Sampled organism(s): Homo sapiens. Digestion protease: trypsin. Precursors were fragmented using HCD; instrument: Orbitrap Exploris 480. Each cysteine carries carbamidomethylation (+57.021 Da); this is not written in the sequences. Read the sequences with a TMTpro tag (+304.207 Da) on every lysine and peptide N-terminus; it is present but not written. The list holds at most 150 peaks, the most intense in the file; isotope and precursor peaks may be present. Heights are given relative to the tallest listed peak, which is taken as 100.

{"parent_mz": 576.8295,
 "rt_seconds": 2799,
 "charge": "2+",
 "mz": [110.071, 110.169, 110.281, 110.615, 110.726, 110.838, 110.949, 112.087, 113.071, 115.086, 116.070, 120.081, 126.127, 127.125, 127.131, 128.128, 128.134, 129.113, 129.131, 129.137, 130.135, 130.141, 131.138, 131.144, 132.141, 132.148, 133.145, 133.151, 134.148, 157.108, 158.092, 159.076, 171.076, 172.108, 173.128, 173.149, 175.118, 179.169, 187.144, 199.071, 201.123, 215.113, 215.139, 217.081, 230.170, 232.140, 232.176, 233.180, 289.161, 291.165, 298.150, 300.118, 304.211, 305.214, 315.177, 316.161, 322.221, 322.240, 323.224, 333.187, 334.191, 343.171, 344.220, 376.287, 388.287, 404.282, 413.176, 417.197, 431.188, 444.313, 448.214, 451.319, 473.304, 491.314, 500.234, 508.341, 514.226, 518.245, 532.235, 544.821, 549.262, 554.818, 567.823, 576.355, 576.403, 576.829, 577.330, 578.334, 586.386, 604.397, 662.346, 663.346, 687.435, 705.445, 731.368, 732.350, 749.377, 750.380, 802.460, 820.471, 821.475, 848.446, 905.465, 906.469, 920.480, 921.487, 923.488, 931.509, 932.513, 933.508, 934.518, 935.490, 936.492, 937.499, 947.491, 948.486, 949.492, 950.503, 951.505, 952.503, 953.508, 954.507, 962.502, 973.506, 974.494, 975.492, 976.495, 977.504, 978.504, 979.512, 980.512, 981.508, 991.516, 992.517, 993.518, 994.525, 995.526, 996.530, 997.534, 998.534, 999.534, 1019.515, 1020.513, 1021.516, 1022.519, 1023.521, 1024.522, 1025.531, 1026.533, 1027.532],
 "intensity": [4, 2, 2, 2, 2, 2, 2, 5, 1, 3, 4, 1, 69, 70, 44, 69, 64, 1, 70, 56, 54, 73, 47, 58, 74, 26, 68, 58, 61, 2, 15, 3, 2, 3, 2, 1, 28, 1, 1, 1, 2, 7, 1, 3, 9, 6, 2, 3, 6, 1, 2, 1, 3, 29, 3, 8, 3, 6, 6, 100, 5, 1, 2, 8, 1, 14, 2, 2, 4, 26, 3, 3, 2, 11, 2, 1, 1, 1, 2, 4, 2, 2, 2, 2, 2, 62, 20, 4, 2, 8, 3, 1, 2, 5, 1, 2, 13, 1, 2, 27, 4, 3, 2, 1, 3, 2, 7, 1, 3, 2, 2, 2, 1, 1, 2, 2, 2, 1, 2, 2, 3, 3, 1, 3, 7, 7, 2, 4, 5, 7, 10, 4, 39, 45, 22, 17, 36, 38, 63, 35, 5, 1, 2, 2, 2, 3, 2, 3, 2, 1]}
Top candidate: VSLTDTGR
Match confidence: almost certain
Mods: only the fixed ones; Monoisotopic mass: 1151.6471 Da; Intensity explained: 71%; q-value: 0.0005; From protein: Type-1 angiotensin II receptor-associated protein (AGTRAP, Q6RW13); Species: Homo sapiens
Marked peaks: y3 at 333.187 | reporter at 132.141 | reporter at 130.141 | reporter at 129.131 | reporter at 127.125 | reporter at 128.128 | reporter at 126.127 | reporter at 133.145 | reporter at 128.134 | p++ at 576.829 | reporter at 134.148 | reporter at 133.151 | reporter at 131.144 | reporter at 129.137 | reporter at 130.135 | reporter at 131.138 | reporter at 127.131 | whole tag at 305.214 | y1 at 175.118 | b5 at 820.471 | reporter at 132.148 | p++ iso1 at 577.330 | y1-NH3 at 158.092 | b1 at 404.282 | y7 at 749.377 | b2 at 491.314 | b3 at 604.397 | y3-NH3 at 316.161 | a1 at 376.287 | y2-NH3 at 215.113 | y2 at 232.140 | b4 at 705.445 | Imm-R-NH3 at 112.087 | y3 iso1 at 334.191 | y4-NH3 at 431.188 | b5 iso1 at 821.475 | y4 at 448.214 | y6 at 662.346 | y3-H2O at 315.177 | y5 at 549.262 | b2-H2O at 473.304 | y1-H2O at 157.108 | p-H2O++ at 567.823 | b3-H2O at 586.386 | y7-NH3 at 732.350 | b4-H2O at 687.435 | int(SLTD) at 417.197 | y5-NH3 at 532.235 | b5-H2O at 802.460 | y7 iso1 at 750.380 | Imm-R at 129.113 | y7-H2O at 731.368 | y6 iso1 at 663.346